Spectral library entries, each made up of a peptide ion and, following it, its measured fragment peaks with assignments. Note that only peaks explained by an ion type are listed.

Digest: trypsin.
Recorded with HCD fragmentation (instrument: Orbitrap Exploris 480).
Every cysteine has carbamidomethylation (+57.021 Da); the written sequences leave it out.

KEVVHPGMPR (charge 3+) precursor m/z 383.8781
175.119	361	y(1)
255.147	117	y(2)-NH3
272.170	124	y(2)
279.147	668	y(5)++
347.677	204	y(6)++
460.232	578	y(4)
511.269	132	y(9)++
511.775	136	y(9)++ M+1
557.286	999	y(5)
694.352	201	y(6)
Posterior probability: 99%